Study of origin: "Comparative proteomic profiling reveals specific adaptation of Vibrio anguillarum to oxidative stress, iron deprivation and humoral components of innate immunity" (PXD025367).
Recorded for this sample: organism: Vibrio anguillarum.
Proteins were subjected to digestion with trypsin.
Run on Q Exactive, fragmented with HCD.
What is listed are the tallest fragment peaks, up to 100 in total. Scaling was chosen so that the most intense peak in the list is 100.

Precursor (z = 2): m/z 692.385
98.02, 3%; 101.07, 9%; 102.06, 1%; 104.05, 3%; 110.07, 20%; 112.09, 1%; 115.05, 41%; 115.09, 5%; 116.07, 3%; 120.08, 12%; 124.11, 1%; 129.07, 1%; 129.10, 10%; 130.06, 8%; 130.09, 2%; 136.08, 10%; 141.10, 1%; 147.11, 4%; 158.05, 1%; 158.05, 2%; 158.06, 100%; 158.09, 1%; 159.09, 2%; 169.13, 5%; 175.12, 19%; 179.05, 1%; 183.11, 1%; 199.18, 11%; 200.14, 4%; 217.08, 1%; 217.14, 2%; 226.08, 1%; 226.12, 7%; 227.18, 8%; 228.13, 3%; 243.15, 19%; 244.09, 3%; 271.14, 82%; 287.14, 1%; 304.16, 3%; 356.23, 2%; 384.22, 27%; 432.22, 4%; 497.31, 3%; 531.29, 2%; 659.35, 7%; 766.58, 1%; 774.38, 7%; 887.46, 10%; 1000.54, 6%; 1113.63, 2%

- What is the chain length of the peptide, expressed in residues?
  11 amino acid residues.

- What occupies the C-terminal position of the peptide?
  Arginine, written R.

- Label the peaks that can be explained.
  y1	175.12
y2	304.16
y3	432.22
y4	531.29
y5	659.35
y6	774.38
y7	887.46
y8	1000.54
y9	1113.63
b1	158.06
b2	271.14
b3	384.22
b4	497.31
y1-NH3	158.09
y2-NH3	287.14
a1	130.06
a2	243.15
a3	356.23
internal IL-CO	199.18
internal QV-CO	200.14
internal IL	227.18
internal QV	228.13
internal DQ	244.09
immonium Q	101.07
immonium E	102.06
immonium R-NH3	112.09

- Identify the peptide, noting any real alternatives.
  (carb)-NILILDQVQER
Confidence in the match: probable